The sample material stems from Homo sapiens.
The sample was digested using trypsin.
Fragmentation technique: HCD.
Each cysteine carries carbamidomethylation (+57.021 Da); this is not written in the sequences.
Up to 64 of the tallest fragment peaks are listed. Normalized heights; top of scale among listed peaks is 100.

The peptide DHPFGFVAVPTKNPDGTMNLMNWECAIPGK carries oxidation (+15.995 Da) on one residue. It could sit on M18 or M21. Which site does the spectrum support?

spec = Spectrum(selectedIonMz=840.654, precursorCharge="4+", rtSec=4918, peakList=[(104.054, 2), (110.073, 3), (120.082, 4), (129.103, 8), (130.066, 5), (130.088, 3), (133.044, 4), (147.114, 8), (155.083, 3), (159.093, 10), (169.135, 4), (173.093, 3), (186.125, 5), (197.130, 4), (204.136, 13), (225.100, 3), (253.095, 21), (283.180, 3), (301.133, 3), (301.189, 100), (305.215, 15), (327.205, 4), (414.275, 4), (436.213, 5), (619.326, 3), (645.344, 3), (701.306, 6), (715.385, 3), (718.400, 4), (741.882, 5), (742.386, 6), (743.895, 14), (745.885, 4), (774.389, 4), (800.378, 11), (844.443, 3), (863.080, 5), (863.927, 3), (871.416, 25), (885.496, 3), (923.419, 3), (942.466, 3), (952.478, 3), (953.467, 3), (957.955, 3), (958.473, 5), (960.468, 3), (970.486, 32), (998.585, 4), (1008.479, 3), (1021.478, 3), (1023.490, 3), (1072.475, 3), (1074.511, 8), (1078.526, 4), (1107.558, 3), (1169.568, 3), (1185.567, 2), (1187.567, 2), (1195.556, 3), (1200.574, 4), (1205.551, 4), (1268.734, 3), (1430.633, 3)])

Modification at M18 explains b19^2 at 1021.478 and y10 at 1205.551; modification at M21 does not. The site of modification is M18; the peptide is DHPFGFVAVPTKNPDGTM(+15.99)NLMNWECAIPGK.

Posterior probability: 0.98
Peak identities: 147.114 is y1 | 204.136 is y2 | 301.189 is y3 | 414.275 is y4 | 645.344 is y6 | 774.389 is y7 | 960.468 is y8 | 1074.511 is y9 | 1205.551 is y10 | 1195.556 is y21^2 | 253.095 is b2 | 701.306 is b6 | 800.378 is b7 | 871.416 is b8 | 436.213 is b8^2 | 970.486 is b9 | 1021.478 is b19^2 | 1200.574 is b22^2 | 129.103 is y1-18 | 130.088 is y1-17 | 186.125 is y2-18 | 283.180 is y3-18 | 942.466 is y8-18 | 952.478 is b9-18 | 745.885 is b14-17^2 | 225.100 is a2 | 155.083 is int. PG | 169.135 is int. VP-28 | 197.130 is int. VP | 301.133 is int. NW | 327.205 is int. PTK | 619.326 is int. PFGFVA | 104.054 is Imm-M | 110.073 is Imm-H | 120.082 is Imm-F | 133.044 is Imm-C(cam) | 159.093 is Imm-W